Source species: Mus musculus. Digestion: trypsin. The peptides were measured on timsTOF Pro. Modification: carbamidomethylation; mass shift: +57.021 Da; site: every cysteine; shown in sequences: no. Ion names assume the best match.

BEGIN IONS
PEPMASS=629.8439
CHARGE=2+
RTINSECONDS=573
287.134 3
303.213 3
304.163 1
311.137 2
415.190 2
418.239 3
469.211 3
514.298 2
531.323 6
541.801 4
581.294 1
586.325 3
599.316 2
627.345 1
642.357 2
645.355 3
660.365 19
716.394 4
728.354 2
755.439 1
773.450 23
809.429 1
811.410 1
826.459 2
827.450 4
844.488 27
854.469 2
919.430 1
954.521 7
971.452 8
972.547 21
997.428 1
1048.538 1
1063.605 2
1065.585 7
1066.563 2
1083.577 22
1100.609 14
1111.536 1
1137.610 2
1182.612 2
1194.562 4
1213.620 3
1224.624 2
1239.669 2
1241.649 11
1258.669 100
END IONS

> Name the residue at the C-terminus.
That is lysine (K).

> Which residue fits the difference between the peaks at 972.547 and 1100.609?
Taking the difference yields 128.062, in agreement with glutamine (Q), residue mass 128.059.

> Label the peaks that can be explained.
1258.669 is prec, 844.488 is y7, 773.450 is y6, 1083.577 is y9-NH3, 972.547 is y8, 660.365 is y5, 1100.609 is y9, 531.323 is y4, 541.801 is y9-H2O++, 287.134 is b3, 586.325 is y10++, 418.239 is y3, 303.213 is y2, 415.190 is b4, 642.357 is y5-H2O, 599.316 is b6, 728.354 is b7, 514.298 is y4-NH3, 755.439 is y6-H2O

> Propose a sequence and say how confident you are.
SAQQALELDRK [very high]

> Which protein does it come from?
Spliceosome associated factor 3, U4/U6 recycling protein (Sart3, Q9JLI8), residues 758 to 768.